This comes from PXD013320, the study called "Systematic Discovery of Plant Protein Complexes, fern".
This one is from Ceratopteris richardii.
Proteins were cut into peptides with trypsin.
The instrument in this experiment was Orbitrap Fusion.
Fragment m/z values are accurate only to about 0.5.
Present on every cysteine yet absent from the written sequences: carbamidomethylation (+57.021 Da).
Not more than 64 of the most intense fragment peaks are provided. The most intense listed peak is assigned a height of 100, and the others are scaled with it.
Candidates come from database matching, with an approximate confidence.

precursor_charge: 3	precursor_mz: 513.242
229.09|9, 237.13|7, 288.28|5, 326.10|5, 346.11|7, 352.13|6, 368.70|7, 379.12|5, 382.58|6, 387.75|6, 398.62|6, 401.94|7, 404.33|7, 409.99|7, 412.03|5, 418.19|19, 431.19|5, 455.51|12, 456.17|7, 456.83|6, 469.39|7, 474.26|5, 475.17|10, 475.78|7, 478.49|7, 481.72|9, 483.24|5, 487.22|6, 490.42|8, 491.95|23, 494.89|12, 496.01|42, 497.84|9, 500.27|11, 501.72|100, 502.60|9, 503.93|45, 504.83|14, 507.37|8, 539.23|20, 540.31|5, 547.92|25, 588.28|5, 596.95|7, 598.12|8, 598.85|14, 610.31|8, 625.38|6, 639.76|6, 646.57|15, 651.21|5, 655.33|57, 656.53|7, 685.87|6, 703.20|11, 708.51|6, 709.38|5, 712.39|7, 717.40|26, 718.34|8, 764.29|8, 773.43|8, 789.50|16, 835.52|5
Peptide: NNNTALHYASGYGR (99%)
Elemental formula: C65H96N22O22; Calculated monoisotopic mass: 1536.7070 Da; Backbone bonds with an ion: 6 of 13; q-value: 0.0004; Residues whose order the peaks leave open: A5-H7, Y8-A9, S10-R14
Fragment annotation:
ion	m/z
b2	229.09
b9++	500.27
y5	539.23
y5 isotope	540.31
y10++	547.92
y11++	598.12
y12++	655.33
y13++	712.39
y7	773.43